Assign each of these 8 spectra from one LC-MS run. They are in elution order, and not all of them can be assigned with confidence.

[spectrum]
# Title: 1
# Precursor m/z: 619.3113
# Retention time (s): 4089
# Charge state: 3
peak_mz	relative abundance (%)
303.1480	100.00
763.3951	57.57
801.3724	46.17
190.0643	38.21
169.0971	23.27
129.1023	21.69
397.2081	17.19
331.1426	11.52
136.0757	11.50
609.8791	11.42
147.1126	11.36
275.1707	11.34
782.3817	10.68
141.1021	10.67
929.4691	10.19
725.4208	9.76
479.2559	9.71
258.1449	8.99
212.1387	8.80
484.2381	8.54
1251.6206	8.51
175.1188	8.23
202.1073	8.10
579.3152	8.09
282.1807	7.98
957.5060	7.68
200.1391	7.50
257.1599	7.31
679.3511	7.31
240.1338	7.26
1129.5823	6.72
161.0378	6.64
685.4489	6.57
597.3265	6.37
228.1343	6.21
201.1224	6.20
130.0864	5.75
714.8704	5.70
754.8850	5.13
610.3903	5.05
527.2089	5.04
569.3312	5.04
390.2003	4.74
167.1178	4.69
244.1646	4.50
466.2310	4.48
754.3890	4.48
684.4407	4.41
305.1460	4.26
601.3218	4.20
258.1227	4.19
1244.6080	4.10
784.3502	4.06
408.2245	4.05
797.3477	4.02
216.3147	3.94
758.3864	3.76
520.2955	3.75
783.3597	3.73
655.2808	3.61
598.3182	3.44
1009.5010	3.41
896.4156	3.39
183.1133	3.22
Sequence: [Carbamidomethyl]-C[Carbamidomethyl]IPALDSLKPANEDQK
Confidence: 60%
Next best: none of these, 40%
What each peak is: 129.1023 y1-18; 130.0864 y1-17; 141.1021 int(PA-28); 147.1126 y1; 169.0971 int(PA); 183.1133 int(SL-18); 190.0643 a1; 201.1224 int(SL); 257.1599 y2-18; 258.1449 y2-17; 275.1707 y2; 282.1807 int(IPA); 303.1480 a2; 331.1426 b2; 390.2003 y3; 397.2081 int(PALD); 484.2381 int(PALDS); 527.2089 int(PANED); 597.3265 int(PALDSL); 679.3511 y12^2; 714.8704 y13^2; 754.3890 y14-18^2; 754.8850 y14-17^2; 763.3951 y14^2; 782.3817 b14-18^2; 783.3597 y7-18; 784.3502 y7-17; 801.3724 y7; 929.4691 y8; 1129.5823 y10; 1244.6080 y11

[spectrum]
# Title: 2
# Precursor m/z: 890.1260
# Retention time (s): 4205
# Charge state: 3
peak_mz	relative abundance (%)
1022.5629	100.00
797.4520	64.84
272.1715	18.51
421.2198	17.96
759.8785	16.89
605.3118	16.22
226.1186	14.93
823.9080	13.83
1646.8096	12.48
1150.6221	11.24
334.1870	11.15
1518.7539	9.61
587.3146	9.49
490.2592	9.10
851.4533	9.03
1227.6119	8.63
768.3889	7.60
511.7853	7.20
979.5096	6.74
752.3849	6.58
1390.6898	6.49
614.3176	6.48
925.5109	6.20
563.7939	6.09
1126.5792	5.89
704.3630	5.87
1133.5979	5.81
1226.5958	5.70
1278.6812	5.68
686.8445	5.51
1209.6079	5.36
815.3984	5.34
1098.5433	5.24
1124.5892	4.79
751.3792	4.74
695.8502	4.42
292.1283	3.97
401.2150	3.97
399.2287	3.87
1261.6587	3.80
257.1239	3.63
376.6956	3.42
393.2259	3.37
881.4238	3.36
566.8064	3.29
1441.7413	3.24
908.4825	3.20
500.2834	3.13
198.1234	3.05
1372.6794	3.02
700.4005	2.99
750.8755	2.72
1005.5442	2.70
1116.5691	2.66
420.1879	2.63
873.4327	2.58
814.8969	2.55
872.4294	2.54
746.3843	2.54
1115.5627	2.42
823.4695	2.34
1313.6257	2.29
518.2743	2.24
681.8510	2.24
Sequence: [Delta:H(2)C(2)]-LGHSPPHVQFTYQQPQPLSVEPR
Confidence: 85%
Next best: none of these, 15%
Explained intensity: 90%
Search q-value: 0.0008
From protein: Plexin-B2 (Plxnb2, B2RXS4)
Residues whose order the peaks leave open: L1-H3, P6-H7, P22-R23
What each peak is: 198.1234 int(QP-28); 226.1186 int(QP); 257.1239 int(QQ); 272.1715 y2; 292.1283 int(YQ); 334.1870 b3; 376.6956 b7^2; 393.2259 a4; 399.2287 y7^2; 401.2150 y3; 420.1879 int(YQQ); 421.2198 b4; 490.2592 b9^2; 500.2834 y4; 511.7853 y9^2; 518.2743 b5; 563.7939 b10^2; 566.8064 y10-18^2; 587.3146 y5; 605.3118 b11-18^2; 614.3176 b11^2; 686.8445 b12-18^2; 695.8502 b12^2; 700.4005 y6; 750.8755 b13-18^2; 751.3792 b13-18^2 iso1; 752.3849 b7; 759.8785 b13^2; 797.4520 y7; 814.8969 b14-18^2; 815.3984 b14-17^2; 823.9080 b14^2; 851.4533 b8; 872.4294 b15^2; 908.4825 y8-17; 925.5109 y8; 979.5096 b9; 1005.5442 y9-17; 1022.5629 y9; 1124.5892 y19^2; 1126.5792 b10; 1133.5979 y10-17; 1150.6221 y10; 1209.6079 b11-18; 1261.6587 y11-17; 1278.6812 y11; 1372.6794 b12-18; 1390.6898 b12; 1441.7413 y12; 1518.7539 b13; 1646.8096 b14

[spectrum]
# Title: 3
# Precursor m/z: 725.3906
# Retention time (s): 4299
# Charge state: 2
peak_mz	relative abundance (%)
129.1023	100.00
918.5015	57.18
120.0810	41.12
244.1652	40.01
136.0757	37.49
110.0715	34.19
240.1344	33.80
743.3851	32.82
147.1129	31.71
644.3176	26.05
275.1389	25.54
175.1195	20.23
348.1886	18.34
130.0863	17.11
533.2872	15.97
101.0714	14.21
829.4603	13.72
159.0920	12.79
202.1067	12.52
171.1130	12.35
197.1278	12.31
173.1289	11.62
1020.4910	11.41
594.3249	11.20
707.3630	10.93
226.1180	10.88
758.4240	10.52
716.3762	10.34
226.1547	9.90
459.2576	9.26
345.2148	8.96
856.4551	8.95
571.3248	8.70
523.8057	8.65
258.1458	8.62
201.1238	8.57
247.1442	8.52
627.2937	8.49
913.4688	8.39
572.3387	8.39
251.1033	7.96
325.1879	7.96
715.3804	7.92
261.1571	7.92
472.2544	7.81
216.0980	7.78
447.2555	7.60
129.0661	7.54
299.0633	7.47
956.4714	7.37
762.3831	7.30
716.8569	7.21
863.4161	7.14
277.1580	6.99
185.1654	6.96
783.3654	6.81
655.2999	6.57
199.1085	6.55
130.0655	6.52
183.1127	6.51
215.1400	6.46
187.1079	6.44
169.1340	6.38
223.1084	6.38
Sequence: [Formyl]-FVEKPQVFVSNK
Confidence: 85%
Next best: none of these, 15%
Explained intensity: 41%
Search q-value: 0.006
From protein: Mannose-1-phosphate guanylyltransferase catalytic subunit beta (Gmppb, Q8BTZ7)
Residues whose order the peaks leave open: F1-V2, P5-V7
What each peak is: 101.0714 immonium Q; 120.0810 immonium F; 129.1023 y1-18; 130.0863 y1-17; 147.1129 y1; 247.1442 a2; 261.1571 y2; 275.1389 b2; 325.1879 int(PQV); 348.1886 y3; 447.2555 y4; 472.2544 int(PQVF); 523.8057 y9^2; 571.3248 int(PQVFV); 594.3249 y5; 716.3762 precursor-18^2; 856.4551 b7; 918.5015 y8

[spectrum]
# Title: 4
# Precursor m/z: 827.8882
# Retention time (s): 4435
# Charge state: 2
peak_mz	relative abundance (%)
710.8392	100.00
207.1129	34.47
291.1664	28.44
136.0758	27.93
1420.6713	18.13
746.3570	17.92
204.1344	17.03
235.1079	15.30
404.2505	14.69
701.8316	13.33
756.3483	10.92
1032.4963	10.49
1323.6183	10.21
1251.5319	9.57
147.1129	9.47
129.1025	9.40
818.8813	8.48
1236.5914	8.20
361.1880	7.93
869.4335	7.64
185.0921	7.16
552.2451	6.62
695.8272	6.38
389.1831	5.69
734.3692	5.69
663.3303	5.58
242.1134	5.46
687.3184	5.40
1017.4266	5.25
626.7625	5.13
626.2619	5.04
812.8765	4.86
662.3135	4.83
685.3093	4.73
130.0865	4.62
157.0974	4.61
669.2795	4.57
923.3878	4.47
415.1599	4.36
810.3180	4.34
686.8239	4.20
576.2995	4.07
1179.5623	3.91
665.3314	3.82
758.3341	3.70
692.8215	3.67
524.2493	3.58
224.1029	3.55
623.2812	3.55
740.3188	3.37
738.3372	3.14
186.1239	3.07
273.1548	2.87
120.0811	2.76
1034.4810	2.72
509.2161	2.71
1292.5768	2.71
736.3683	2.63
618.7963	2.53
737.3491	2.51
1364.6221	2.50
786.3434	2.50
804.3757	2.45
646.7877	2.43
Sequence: YAPSGFYIASGDISGK with a sodium ion in place of a proton (+21.982 Da); the site is not settled
Confidence: 90%
Next best: n/a
From protein: WD repeat-containing protein 1 (Wdr1, O88342)
What each peak is: 120.0811 immonium F; 129.1025 y1-18; 130.0865 y1-17; 136.0758 immonium Y; 147.1129 y1; 157.0974 int(PS-28); 185.0921 int(PS); 186.1239 y2-18; 204.1344 y2; 207.1129 a2; 224.1029 int(PSG-18); 235.1079 b2; 242.1134 int(PSG); 273.1548 y3-18; 291.1664 y3; 389.1831 int(PSGF); 404.2505 y4; 552.2451 int(PSGFY); 618.7963 y12^2; 623.2812 b6; 662.3135 y13^2; 665.3314 int(PSGFYI); 685.3093 y7; 701.8316 y14-18^2; 710.8392 y14^2; 737.3491 y15-18^2; 738.3372 y8-18; 746.3570 y15^2; 756.3483 y8; 786.3434 b7; 818.8813 precursor-18^2; 869.4335 y9; 1032.4963 y10; 1179.5623 y11; 1236.5914 y12; 1251.5319 b12; 1323.6183 y13; 1364.6221 b13; 1420.6713 y14

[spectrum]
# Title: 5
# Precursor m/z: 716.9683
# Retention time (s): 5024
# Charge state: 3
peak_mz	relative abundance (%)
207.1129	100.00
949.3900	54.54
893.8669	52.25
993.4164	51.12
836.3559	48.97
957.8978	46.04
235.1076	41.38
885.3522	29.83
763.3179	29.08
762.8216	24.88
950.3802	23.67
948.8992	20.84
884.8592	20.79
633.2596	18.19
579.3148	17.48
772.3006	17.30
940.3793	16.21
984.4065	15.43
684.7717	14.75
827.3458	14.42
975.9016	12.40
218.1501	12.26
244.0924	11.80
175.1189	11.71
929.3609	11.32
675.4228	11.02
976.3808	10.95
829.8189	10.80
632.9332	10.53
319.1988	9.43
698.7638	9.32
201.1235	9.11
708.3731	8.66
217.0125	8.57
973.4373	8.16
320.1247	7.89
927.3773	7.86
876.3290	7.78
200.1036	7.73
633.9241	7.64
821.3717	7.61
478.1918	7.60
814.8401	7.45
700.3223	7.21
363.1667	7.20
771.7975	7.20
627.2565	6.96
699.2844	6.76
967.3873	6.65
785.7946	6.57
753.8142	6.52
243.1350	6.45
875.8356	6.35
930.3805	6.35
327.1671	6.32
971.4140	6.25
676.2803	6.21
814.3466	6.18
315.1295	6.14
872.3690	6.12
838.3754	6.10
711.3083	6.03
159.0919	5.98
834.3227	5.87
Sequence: YAQDFGVVEESC[Carbamidomethyl]FPYTAK with a calcium ion in place of two protons (+37.947 Da); the site is not settled
Confidence: 90%
Next best: n/a
From protein: Dipeptidyl peptidase 1 (Ctsc, P97821)
What each peak is: 200.1036 int(AQ); 201.1235 y2-17; 207.1129 a2; 218.1501 y2; 235.1076 b2; 244.0924 int(QD); 315.1295 int(AQD); 319.1988 y3; 320.1247 int(DFG); 363.1667 b3; 478.1918 b4; 579.3148 y5; 684.7717 y11^2; 708.3731 y6-18; 753.8142 y13-18^2; 762.8216 y13^2; 763.3179 y13^2 iso1; 827.3458 y14-18^2; 836.3559 y14^2; 884.8592 y15-18^2; 885.3522 y15-17^2; 893.8669 y15^2; 948.8992 y16-18^2; 949.3900 y16-17^2; 957.8978 y16^2; 973.4373 y8; 984.4065 y17-18^2; 993.4164 y17^2

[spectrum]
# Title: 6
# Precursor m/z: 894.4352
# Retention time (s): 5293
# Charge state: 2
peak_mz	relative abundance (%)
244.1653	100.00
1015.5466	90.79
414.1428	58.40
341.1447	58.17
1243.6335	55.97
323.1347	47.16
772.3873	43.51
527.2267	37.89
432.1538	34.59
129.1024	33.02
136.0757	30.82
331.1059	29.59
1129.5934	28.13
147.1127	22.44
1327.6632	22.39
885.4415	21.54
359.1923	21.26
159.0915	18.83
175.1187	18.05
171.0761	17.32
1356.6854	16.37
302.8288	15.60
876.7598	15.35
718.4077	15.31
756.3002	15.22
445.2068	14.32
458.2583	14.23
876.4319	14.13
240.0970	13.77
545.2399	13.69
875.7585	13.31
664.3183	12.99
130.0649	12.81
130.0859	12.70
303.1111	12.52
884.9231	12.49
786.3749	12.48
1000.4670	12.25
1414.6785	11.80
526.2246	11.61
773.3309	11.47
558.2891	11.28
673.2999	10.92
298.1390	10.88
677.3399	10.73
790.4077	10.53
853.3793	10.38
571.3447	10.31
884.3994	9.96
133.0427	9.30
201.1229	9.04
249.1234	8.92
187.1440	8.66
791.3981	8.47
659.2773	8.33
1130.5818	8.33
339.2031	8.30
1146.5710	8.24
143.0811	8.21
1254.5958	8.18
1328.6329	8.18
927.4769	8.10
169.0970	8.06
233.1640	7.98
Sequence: [Delta:H(2)C(2)]-SGC[Carbamidomethyl]TINNPAEFIVDPK
Confidence: 85%
Next best: none of these, 15%
Explained intensity: 57%
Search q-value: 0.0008
From protein: Filamin-B (Flnb, Q80X90)
Residues whose order the peaks leave open: S1-G2, P8-E10
What each peak is: 129.1024 y1-18; 130.0859 y1-17; 133.0427 immonium C(cam); 143.0811 a2; 147.1127 y1; 169.0970 int(PA); 171.0761 b2; 244.1653 y2; 298.1390 int(PAE); 303.1111 a3; 331.1059 b3; 359.1923 y3; 414.1428 b4-18; 432.1538 b4; 445.2068 int(PAEF); 458.2583 y4; 527.2267 b5-18; 545.2399 b5; 558.2891 int(PAEFI); 571.3447 y5; 659.2773 b6; 718.4077 y6; 756.3002 b7-17; 773.3309 b7; 885.4415 precursor-18^2; 1015.5466 y9; 1129.5934 y10; 1243.6335 y11

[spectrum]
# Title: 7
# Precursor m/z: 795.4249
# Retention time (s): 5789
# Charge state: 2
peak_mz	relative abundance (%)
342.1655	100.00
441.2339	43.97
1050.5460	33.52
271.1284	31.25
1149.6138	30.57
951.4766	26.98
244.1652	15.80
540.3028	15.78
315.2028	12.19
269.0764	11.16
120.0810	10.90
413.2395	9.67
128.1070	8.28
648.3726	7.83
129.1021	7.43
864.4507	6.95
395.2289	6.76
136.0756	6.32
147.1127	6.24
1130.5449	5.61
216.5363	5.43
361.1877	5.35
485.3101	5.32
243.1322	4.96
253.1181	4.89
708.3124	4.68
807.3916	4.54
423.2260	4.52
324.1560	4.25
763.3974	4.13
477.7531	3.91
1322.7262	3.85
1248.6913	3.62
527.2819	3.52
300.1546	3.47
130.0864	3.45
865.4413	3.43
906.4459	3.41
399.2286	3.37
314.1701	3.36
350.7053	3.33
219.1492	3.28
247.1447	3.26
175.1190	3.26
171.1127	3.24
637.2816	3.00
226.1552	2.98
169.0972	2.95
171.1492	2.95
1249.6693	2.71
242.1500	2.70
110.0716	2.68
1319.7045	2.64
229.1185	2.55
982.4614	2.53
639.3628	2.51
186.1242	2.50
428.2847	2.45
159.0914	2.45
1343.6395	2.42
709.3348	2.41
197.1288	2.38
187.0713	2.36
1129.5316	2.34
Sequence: [Acetyl]-LDAVVVSTDYGLAPK
Confidence: 85%
Next best: none of these, 15%
Explained intensity: 76%
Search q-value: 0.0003
From protein: Arylacetamide deacetylase (Aadac, Q99PG0)
Residues whose order the peaks leave open: L1-D2
What each peak is: 128.1070 a1; 129.1021 y1-18; 130.0864 y1-17; 136.0756 immonium Y; 147.1127 y1; 169.0972 int(AP); 171.1127 int(AV); 187.0713 int(DA); 226.1552 y2-18; 242.1500 int(GLA); 243.1322 a2; 244.1652 y2; 253.1181 b2-18; 271.1284 b2; 314.1701 a3; 315.2028 y3; 324.1560 b3-18; 342.1655 b3; 413.2395 a4; 423.2260 b4-18; 428.2847 y4; 441.2339 b4; 485.3101 y5; 540.3028 b5; 648.3726 y6; 763.3974 y7; 864.4507 y8; 951.4766 y9; 1050.5460 y10; 1149.6138 y11; 1248.6913 y12

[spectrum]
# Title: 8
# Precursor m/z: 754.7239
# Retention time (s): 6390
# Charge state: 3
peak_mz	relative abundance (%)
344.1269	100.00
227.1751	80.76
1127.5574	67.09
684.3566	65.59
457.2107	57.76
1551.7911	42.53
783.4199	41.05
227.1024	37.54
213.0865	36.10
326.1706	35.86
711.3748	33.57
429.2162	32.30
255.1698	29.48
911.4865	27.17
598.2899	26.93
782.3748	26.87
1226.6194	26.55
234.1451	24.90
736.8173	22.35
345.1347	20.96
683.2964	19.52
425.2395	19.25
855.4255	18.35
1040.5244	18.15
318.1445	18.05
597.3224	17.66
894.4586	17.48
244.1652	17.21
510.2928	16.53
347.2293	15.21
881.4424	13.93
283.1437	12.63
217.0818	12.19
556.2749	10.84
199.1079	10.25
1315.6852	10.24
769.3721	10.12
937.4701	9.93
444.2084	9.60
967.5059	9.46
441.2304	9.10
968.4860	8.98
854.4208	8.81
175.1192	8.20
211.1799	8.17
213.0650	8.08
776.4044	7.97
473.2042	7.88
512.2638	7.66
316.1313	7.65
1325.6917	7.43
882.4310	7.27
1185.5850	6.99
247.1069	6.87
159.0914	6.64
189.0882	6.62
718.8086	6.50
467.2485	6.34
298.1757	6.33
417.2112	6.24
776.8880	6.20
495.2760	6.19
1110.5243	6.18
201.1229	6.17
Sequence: [Acetyl]-LVPDMIPEVVSEQVSSYLSK
Confidence: 80%
Next best: none of these, 20%
What each peak is: 189.0882 int(SE-28); 199.1079 int(PE-28); 201.1229 int(LS); 213.0865 int(PD); 217.0818 int(SE); 227.1024 int(PE); 227.1751 a2; 234.1451 y2; 255.1698 b2; 326.1706 int(PEV); 344.1269 int(PDM); 347.2293 y3; 425.2395 int(PEVV); 444.2084 int(VSEQ); 457.2107 int(PDMI); 467.2485 b4; 510.2928 y4; 597.3224 y5; 598.2899 b5; 684.3566 y6; 711.3748 b6; 776.4044 y14^2; 783.4199 y7; 894.4586 y8-17; 911.4865 y8; 937.4701 b8; 1040.5244 y9; 1110.5243 y10-17; 1127.5574 y10; 1226.6194 y11; 1325.6917 y12; 1551.7911 y14

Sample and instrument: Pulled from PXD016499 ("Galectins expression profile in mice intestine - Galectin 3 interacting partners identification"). Taxon: Mus musculus. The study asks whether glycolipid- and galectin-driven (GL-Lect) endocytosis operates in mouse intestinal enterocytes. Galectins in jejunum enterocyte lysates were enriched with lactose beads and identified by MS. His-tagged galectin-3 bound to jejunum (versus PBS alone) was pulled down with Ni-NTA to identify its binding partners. Sample details: strain: C57BL/6; material: jejunum enterocytes. Proteolysis: trypsin. Fragmentation mode: HCD.